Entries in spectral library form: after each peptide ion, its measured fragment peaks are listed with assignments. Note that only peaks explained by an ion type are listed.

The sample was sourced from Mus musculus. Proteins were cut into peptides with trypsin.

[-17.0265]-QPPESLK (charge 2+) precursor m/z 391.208
101.071 / 3 = Q immonium; 102.055 / 3 = E immonium; 129.102 / 28 = y(1)-18; 130.086 / 23 = y(1)-17; 147.113 / 41 = y(1)
173.128 / 6 = int(SL-28); 181.097 / 99 = a(2); 199.107 / 11 = int(PE-28); 201.122 / 3 = int(SL); 209.092 / 86 = b(2)
227.102 / 21 = int(PE); 242.186 / 3 = y(2)-18; 260.197 / 12 = y(2); 287.165 / 31 = y(5)^2; 296.123 / 11 = int(PES-18)
306.146 / 5 = b(3); 314.135 / 23 = int(PES); 335.693 / 2 = y(6)^2; 347.228 / 38 = y(3); 427.218 / 9 = int(PESL)
458.261 / 11 = y(4)-18; 476.273 / 18 = y(4); 555.316 / 7 = y(5)-18; 573.323 / 100 = y(5)
Certainty: 99%

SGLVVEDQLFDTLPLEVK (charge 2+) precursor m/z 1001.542
102.055 / 10 = E immonium; 120.081 / 100 = F immonium; 129.102 / 26 = y(1)-18; 130.086 / 12 = y(1)-17; 147.113 / 31 = y(1)
240.135 / 11 = b(3)-18; 246.181 / 10 = y(2); 258.145 / 78 = b(3); 329.218 / 17 = a(4); 340.187 / 50 = int(PLE)
357.213 / 43 = b(4); 585.362 / 63 = y(5); 799.490 / 9 = y(7); 914.521 / 14 = y(8); 1061.590 / 21 = y(9)
1174.662 / 10 = y(10); 1546.809 / 12 = y(13)
Certainty: 99%

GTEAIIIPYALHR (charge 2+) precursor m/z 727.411
102.055 / 7 = E immonium; 110.072 / 12 = H immonium; 136.076 / 14 = Y immonium; 141.066 / 8 = b(2)-18; 159.076 / 9 = b(2)
175.119 / 24 = y(1); 201.087 / 7 = int(EA); 270.109 / 13 = b(3)-18; 288.118 / 14 = b(3); 314.171 / 5 = int(EAI)
341.145 / 12 = b(4)-18; 359.155 / 33 = b(4); 378.711 / 5 = y(6)^2; 444.244 / 8 = a(5); 454.229 / 14 = b(5)-18
472.241 / 24 = b(5); 557.327 / 5 = a(6); 567.312 / 10 = b(6)-18; 585.324 / 11 = b(6); 739.383 / 6 = y(6)-17
756.413 / 100 = y(6); 869.498 / 51 = y(7); 982.582 / 71 = y(8); 1095.668 / 18 = y(9); 1166.698 / 5 = y(10)
Certainty: 99%

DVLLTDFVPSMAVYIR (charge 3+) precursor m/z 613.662
120.081 / 36 = F immonium; 136.076 / 5 = Y immonium; 157.097 / 9 = int(PS-28); 167.081 / 6 = int(PS-18); 175.119 / 13 = y(1)
185.092 / 13 = int(PS); 187.107 / 57 = a(2); 187.145 / 3 = int(LT-28); 199.180 / 7 = int(LL-28); 215.102 / 41 = b(2)
215.139 / 4 = int(LT); 217.082 / 7 = int(TD); 219.149 / 4 = int(FV-28); 227.175 / 6 = int(LL); 235.107 / 4 = int(DF-28)
247.143 / 3 = int(FV); 263.102 / 6 = int(DF); 271.177 / 3 = y(2)-17; 288.203 / 3 = y(2); 312.155 / 5 = int(LTD-18)
328.186 / 28 = b(3); 330.164 / 6 = int(LTD); 364.150 / 16 = int(TDF); 387.169 / 7 = int(PSMA); 434.240 / 3 = y(3)-17
441.272 / 7 = b(4); 443.250 / 6 = int(LLTD); 451.266 / 15 = y(3); 463.220 / 4 = int(TDFV); 468.751 / 18 = y(8)^2
477.233 / 3 = int(LTDF); 524.307 / 4 = b(5)-18; 542.319 / 3 = b(5); 550.334 / 18 = y(4); 621.372 / 26 = y(5)
639.334 / 4 = b(6)-18; 649.301 / 3 = int(PSMAVY); 657.350 / 5 = b(6); 752.411 / 24 = y(6); 786.403 / 4 = b(7)-18
804.416 / 4 = b(7); 821.432 / 3 = y(7)-18; 839.443 / 37 = y(7); 918.487 / 13 = y(8)-18; 919.478 / 7 = y(8)-17
936.495 / 100 = y(8); 1035.566 / 4 = y(9)
Certainty: 99%

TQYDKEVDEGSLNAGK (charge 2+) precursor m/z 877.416
129.102 / 42 = y(1)-18; 130.086 / 6 = y(1)-17; 136.075 / 5 = Y immonium; 147.113 / 14 = y(1); 186.088 / 8 = int(NA)
186.124 / 10 = y(2)-18; 202.118 / 4 = a(2); 204.134 / 38 = y(2); 212.102 / 5 = b(2)-18; 228.134 / 5 = int(LN)
230.113 / 100 = b(2); 244.128 / 6 = int(DK); 275.171 / 34 = y(3); 372.187 / 10 = y(4)-17; 389.216 / 29 = y(4)
393.177 / 13 = b(3); 502.298 / 10 = y(5); 508.203 / 10 = b(4); 536.234 / 6 = int(YDKE); 589.336 / 4 = y(6)
623.817 / 8 = y(12)^2; 636.294 / 6 = b(5); 646.353 / 21 = y(7); 747.332 / 12 = b(6)-18; 757.384 / 4 = y(8)-18
762.862 / 17 = y(14)^2; 765.339 / 17 = b(6); 775.396 / 26 = y(8); 818.379 / 6 = y(15)-17^2; 864.410 / 12 = b(7)
868.410 / 9 = precursor-18^2; 868.906 / 14 = precursor-17^2; 890.422 / 32 = y(9); 979.428 / 9 = b(8); 989.490 / 31 = y(10)
1100.530 / 7 = y(11)-18; 1101.512 / 4 = y(11)-17; 1108.483 / 5 = b(9); 1118.528 / 30 = y(11); 1234.519 / 5 = b(11)-18
1246.624 / 14 = y(12); 1252.525 / 5 = b(11); 1361.653 / 17 = y(13); 1365.603 / 4 = b(12); 1524.720 / 17 = y(14)
Certainty: 99%